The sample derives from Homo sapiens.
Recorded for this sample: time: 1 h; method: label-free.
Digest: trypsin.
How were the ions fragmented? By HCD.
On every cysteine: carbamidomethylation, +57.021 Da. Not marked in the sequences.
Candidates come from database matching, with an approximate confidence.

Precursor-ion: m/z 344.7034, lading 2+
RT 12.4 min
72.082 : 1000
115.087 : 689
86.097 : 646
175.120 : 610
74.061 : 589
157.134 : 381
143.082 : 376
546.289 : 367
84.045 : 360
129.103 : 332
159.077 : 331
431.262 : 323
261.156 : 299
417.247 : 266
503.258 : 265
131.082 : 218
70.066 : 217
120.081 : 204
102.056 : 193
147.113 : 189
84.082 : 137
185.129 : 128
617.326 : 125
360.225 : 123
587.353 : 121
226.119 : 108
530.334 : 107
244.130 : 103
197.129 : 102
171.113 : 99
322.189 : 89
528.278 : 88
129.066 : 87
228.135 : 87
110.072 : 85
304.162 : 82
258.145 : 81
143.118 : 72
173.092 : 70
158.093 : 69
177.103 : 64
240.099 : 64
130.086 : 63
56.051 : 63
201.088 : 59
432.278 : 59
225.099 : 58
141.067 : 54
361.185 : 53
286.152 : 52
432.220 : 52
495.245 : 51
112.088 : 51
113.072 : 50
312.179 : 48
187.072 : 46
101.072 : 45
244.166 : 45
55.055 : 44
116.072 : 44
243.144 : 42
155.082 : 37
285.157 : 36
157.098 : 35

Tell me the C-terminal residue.
K, lysine.

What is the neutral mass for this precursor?
A neutral mass of 687.392 Da follows from (m/z − 1.00728) × 2.

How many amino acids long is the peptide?
The peptide is 7 residues long.

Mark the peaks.
y1+ (147.113), y2+ (261.156), y3+ (360.225), y4+ (431.262), y5+ (530.334), y6+ (587.353), b2+ (159.077), b3+ (258.145), y1-H2O+ (129.103), y1-NH3+ (130.086), y2-H2O+ (243.144), y2-NH3+ (244.130), b2-H2O+ (141.067), a1+ (74.061), a2+ (131.082), int(GVA) (228.135), int(AVN) (285.157), imm V (72.082), imm K-NH3 (84.082)

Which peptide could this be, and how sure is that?
* TGVAVNK 0.99

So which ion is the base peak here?
m/z 72.082 is assigned as imm V, that is, the immonium ion of valine.

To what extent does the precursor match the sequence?
From the calculated m/z, 344.7030, an error of +1.0 ppm follows.